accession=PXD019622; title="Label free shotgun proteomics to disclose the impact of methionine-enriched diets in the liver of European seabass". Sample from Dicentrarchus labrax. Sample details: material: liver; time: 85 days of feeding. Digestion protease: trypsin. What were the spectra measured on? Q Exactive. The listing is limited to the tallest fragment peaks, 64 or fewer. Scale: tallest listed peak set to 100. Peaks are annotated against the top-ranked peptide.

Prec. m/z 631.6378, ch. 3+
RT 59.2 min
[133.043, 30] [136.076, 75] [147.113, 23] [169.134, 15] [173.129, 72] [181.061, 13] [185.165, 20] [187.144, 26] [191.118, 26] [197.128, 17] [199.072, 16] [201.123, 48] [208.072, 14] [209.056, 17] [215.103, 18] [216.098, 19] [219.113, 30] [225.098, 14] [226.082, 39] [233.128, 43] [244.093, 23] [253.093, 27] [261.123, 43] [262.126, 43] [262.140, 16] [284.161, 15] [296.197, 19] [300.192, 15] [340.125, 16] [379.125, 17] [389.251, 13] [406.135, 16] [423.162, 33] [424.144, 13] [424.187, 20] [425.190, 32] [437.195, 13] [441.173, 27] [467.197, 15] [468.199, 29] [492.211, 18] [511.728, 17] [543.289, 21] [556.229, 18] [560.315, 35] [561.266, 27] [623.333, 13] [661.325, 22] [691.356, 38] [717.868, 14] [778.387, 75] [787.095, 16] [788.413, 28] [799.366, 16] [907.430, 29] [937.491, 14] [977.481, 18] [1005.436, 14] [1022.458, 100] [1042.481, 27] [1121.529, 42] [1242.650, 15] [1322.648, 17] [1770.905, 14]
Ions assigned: 147.11: y1; 389.25: y3; 560.32: y5; 691.36: y6; 778.39: y7; 907.43: y8; 1022.46: y9; 511.73: y9++; 1121.53: y10; 561.27: y10++; 661.33: y12++; 717.87: y13++; 244.09: b2; 543.29: y5-NH3; 1005.44: y9-NH3; 226.08: b2-H2O; 340.13: b3-H2O; 441.17: b4-H2O; 216.10: a2; 300.19: SLV internal
Sequence: ENNTLSLVDESMGNNKK (firm, 99%)
PTMs: none
Formula: C76H129N23O31S
Monoisotopic mass: 1891.8946 Da
Error: -1.6 ppm
Intensity explained: 37%
Backbone bonds with an ion: 11 of 16
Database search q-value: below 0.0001
From protein: Starch-binding domain-containing protein 1 (stbd1, A0A8C4GWW7)
Order taken from the database: E1-N2, N3-T4, S6-L7, G13-N14, N15-K16